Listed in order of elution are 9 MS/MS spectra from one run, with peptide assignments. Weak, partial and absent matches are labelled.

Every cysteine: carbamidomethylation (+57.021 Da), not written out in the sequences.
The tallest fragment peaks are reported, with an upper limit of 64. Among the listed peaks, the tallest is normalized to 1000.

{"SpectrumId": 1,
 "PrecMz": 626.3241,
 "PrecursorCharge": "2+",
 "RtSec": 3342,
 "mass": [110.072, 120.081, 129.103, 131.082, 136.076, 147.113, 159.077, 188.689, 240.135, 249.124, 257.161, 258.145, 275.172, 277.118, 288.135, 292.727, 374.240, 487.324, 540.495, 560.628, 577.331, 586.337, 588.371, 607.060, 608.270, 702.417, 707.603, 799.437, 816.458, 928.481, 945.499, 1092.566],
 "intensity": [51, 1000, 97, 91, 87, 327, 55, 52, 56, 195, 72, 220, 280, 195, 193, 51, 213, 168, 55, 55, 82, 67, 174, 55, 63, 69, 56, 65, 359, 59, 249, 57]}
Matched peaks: imm(F) = 120.081 | y1-H2O = 129.103 | a2 = 131.082 | y1 = 147.113 | b2 = 159.077 | int TF = 249.124 | y2-H2O = 257.161 | y2-NH3 = 258.145 | y2 = 275.172 | int FE = 277.118 | b3-H2O = 288.135 | y3 = 374.240 | y4 = 487.324 | y5 = 588.371 | y6 = 702.417 | y7-NH3 = 799.437 | y7 = 816.458 | y8-NH3 = 928.481 | y8 = 945.499 | y9 = 1092.566
Best match: GTFENNTLVQK selected as M+1
Probability: 0.99

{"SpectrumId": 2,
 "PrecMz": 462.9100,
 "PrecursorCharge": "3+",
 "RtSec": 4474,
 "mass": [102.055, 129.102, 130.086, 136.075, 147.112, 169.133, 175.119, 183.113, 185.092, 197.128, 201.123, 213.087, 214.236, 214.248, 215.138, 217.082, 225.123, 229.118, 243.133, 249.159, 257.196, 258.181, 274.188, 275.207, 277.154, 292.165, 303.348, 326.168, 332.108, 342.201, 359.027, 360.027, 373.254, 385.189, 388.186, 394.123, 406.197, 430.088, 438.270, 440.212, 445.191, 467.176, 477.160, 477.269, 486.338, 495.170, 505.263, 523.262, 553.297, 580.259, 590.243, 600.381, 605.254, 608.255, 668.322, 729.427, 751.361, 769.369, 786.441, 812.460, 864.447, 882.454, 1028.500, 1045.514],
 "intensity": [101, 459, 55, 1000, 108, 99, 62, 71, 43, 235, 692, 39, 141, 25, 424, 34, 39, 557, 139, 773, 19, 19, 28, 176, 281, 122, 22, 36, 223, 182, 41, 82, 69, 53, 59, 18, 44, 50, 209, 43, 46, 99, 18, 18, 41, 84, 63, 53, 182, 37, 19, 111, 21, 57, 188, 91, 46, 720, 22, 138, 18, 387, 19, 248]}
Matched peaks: no assignments
Best match: no peptide assigned

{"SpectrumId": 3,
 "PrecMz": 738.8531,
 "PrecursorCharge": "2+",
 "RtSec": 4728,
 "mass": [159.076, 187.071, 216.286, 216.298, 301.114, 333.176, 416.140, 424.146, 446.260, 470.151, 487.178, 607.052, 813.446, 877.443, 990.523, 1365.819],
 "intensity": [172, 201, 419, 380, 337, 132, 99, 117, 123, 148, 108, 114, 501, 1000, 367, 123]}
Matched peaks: a2 = 159.076 | b2 = 187.071 | b3 = 301.114 | y3 = 333.176 | b4 = 416.140 | y4 = 446.260 | b5-NH3 = 470.151 | b5 = 487.178 | y8-CH4SO = 813.446 | y8 = 877.443 | y9 = 990.523
Best match: N(deam)ANDAIGVM(ox)QIADK
Probability: 0.95

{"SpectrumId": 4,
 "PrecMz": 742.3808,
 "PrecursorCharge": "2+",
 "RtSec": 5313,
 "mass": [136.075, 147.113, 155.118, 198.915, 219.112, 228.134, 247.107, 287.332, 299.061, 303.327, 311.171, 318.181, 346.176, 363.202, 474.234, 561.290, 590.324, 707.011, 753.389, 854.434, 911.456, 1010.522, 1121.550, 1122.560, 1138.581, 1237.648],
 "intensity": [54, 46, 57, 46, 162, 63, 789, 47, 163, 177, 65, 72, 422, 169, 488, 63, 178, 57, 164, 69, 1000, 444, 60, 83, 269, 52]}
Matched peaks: imm(Y) = 136.075 | a2 = 219.112 | int VQ = 228.134 | b2 = 247.107 | a3 = 318.181 | b3 = 346.176 | b4 = 474.234 | y5 = 590.324 | y6 = 753.389 | y7 = 854.434 | y8 = 911.456 | y9 = 1010.522 | y10-NH3 = 1121.550 | y10-NH3 M+1 = 1122.560 | y10 = 1138.581 | y11 = 1237.648
Best match: (+26)-YGVQVGTYTSQVR
Probability: 0.90

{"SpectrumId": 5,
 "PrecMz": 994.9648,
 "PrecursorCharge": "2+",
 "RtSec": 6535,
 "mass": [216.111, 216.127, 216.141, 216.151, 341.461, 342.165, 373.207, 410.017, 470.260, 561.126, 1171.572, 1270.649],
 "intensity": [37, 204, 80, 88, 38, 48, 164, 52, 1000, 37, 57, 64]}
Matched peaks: y3 = 373.207 | y4 = 470.260 | y10 = 1171.572 | y11 = 1270.649
Best match: WN(deam)GTCVVNTNCIVPPEK
Probability: 0.90

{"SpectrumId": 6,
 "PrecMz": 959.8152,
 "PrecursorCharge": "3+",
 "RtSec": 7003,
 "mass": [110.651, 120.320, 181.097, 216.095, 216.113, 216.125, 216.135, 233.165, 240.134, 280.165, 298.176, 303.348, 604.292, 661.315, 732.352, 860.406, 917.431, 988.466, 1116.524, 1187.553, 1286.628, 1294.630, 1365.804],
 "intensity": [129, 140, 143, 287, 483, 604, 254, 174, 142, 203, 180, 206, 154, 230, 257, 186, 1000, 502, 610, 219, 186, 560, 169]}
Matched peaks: a2 = 233.165 | int PTV-H2O = 280.165 | int PTV = 298.176 | y6 = 604.292 | y7 = 661.315 | y8 = 732.352 | y10 = 860.406 | y11 = 917.431 | y12 = 988.466 | y14 = 1116.524 | y15 = 1187.553 | y16 = 1286.628 | b11 = 1294.630
Best match: LFEEKFDVSAQPTVVAGAAGGAAGGAGEE(me)K
Probability: 0.20
Other candidates: LFEEKFDVSAQPTVVAGAAGGAAGGAGE(me)EK (confidence 0.20); another sequence or form (confidence 0.60)
The fragments leave the site open.

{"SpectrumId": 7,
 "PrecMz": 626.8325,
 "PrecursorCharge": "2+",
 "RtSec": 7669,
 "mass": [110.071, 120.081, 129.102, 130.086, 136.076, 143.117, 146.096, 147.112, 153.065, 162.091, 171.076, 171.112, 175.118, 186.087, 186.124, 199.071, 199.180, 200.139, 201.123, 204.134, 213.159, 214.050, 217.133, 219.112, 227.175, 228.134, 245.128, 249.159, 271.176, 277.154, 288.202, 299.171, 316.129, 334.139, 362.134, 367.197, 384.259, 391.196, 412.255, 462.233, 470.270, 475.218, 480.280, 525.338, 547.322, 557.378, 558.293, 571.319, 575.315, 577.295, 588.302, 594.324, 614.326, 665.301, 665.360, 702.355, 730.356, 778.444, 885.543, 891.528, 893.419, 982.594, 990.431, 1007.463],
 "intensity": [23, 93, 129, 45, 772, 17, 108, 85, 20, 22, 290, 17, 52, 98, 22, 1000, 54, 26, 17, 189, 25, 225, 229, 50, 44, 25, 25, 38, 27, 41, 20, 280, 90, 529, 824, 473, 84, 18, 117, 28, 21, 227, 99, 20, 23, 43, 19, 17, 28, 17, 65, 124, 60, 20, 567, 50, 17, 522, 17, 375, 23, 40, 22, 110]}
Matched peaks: y1-H2O = 129.102 | y1-NH3 = 130.086 | imm(Y) = 136.076 | y1 = 147.112 | a2 = 171.076 | int AN = 186.087 | y2-H2O = 186.124 | b2 = 199.071 | int LI-CO = 199.180 | int NI-CO = 200.139 | y2 = 204.134 | int LI = 227.175 | int NI = 228.134 | int YL-CO = 249.159 | int YL = 277.154 | int IAN = 299.171 | a3 = 334.139 | b3 = 362.134 | y3 = 367.197 | int NIY = 391.196 | int LIAN = 412.255 | int ANIY = 462.233 | b4 = 475.218 | y4 = 480.280 | y5-NH3 = 577.295 | b5 = 588.302 | y5 = 594.324 | y6 = 665.360 | y7 = 778.444 | y8 = 891.528
Best match: (+26)-DGYLIANIYGK
Probability: 0.85
Other candidates: another sequence or form (confidence 0.15)

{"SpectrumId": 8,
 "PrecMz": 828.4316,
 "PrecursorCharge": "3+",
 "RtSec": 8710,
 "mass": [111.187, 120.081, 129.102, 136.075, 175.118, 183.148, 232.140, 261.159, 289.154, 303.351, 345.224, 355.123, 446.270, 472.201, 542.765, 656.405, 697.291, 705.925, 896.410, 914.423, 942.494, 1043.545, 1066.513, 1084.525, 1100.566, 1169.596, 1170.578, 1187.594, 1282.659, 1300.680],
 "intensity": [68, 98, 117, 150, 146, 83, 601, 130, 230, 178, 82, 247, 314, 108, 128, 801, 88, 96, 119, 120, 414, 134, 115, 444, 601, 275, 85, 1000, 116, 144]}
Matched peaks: y1 = 175.118 | y2 = 232.140 | y3 = 345.224 | b4-H2O = 355.123 | y4 = 446.270 | b5 = 472.201 | y6 = 656.405 | b11-H2O = 896.410 | b11 = 914.423 | y9 = 942.494 | y10 = 1043.545 | b13-H2O = 1066.513 | b13 = 1084.525 | y11 = 1100.566 | y12-H2O = 1169.596 | y12-NH3 = 1170.578 | y12 = 1187.594 | y13-H2O = 1282.659 | y13 = 1300.680
Best match: EGADVGGGASILGVLSGTN(deam)GNPITIGR
Probability: 0.80
Other candidates: EGADVGGGASILGVLSGTNGN(deam)PITIGR (confidence 0.15)
The fragments leave the site open.

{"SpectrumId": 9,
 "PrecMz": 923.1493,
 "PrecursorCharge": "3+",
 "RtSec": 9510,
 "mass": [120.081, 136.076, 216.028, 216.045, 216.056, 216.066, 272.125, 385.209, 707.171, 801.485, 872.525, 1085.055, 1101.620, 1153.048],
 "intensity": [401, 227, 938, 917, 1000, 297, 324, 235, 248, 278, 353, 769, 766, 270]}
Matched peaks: b3 = 272.125 | b4 = 385.209 | y7 = 801.485 | y8 = 872.525 | y20++ = 1085.055 | y10 = 1101.620
Best match: DGVLITPPNDN(deam)SLESITQATVLELAR
Probability: 0.30
Other candidates: DGVLITPPN(deam)DNSLESITQATVLELAR (confidence 0.30); another sequence or form (confidence 0.40)

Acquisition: Organism: Nautilia sp. PV-1. Experimental condition: strain: PV-1; material: cells; genome: NZ_CP026530. Proteins were subjected to digestion with trypsin. Spectra were acquired on Q Exactive HF.